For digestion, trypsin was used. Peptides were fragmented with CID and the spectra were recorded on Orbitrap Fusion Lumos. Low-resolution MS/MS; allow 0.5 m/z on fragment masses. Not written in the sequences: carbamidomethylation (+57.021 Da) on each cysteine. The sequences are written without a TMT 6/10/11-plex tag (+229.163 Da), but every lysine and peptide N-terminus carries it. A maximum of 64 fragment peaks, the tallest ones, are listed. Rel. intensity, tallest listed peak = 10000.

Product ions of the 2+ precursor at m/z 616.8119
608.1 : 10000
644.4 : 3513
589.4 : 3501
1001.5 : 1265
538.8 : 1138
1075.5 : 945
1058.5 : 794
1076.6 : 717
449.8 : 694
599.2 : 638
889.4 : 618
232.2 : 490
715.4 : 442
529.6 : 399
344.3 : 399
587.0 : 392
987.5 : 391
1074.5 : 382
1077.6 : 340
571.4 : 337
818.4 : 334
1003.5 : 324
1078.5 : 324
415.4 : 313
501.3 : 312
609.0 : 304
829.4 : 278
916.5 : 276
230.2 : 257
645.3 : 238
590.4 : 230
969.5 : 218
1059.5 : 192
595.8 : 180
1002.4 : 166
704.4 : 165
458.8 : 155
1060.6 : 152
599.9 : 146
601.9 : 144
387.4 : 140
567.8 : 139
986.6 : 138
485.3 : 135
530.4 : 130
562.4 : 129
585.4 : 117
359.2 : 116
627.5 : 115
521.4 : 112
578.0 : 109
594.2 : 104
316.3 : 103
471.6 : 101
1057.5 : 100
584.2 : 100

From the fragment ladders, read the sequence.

Precursor neutral mass is 1231.609 Da (m/z 616.8119, charge state 2+).

In the y series, reading runs from the C-terminus and begins at water plus a proton (19.018):
y ion 589.4: +570.4 = residues left unassigned
y ion 818.4: +229.0 = maybe D + N, or Q + T; order not shown
y ion 889.4: +71.0 = A
Intact peptide (MH+) less the final y ion: 343.2 = N with the terminal +229.16

The b series is read from the N-terminus and starts from a proton (1.007):
b1 344.3: +343.3 = N with the terminal +229.16
b2 415.4: +71.1 = A
b4 644.4: +229.0 = maybe D + N, or Q + T; order not shown
b5 715.4: +71.0 = A
b6 829.4: +114.0 = N
b7 916.5: +87.1 = S
b8 987.5: +71.0 = A
b9 1058.5: +71.0 = A
Last b -> MH+ - H2O (whole peptide): 156.1 = R

Reading, N- to C-terminus: NA<229.0>ANSAAR (unresolved stretches are given as masses).

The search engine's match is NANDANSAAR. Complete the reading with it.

Gap 229.0 -> ND (229.070)
Total: 1231.611 Da calculated, 1231.609 Da from the precursor.

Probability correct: 99%
Ions assigned: [(608.1, "prec-H2O++"), (644.4, "b4"), (589.4, "y6"), (1058.5, "b9"), (889.4, "y9"), (715.4, "b5"), (344.3, "b1"), (987.5, "b8"), (571.4, "y6-H2O"), (818.4, "y8"), (415.4, "b2"), (829.4, "b6"), (916.5, "b7"), (645.3, "b4 isotope"), (590.4, "y6 isotope"), (969.5, "b8-H2O"), (1059.5, "b9 isotope")]